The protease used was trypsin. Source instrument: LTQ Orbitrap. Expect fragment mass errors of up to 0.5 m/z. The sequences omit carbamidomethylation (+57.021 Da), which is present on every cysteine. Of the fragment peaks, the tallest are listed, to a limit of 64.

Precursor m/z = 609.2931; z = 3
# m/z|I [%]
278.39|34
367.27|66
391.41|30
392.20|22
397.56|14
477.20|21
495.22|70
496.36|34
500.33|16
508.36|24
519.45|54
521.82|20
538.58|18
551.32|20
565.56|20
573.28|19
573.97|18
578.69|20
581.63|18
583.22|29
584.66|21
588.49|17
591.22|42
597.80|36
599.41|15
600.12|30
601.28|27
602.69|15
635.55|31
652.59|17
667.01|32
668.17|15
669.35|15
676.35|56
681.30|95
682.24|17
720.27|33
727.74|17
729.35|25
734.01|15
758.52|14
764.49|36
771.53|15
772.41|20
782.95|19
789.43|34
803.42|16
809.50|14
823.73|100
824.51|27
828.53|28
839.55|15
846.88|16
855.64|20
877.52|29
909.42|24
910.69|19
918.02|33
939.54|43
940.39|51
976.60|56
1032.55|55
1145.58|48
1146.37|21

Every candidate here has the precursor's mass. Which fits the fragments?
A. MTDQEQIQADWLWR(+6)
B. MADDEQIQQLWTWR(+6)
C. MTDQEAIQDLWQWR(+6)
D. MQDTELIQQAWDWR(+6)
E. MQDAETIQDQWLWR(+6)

Option C: MTDQEAIQDLWQWR(+6). Matching b and y ions: 3 for A, 2 for B, 10 for C, 3 for D and 7 for E.

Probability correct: 0.99
Peak annotations:
- 367.27: y2
- 495.22: y3
- 681.30: y4
- 909.42: y6
- 519.45: y7^2
- 676.35: b6
- 789.43: b7
- 1032.55: b9
- 1145.58: b10
- 573.28: b10^2
- 823.73: b13^2
- 682.24: y4+i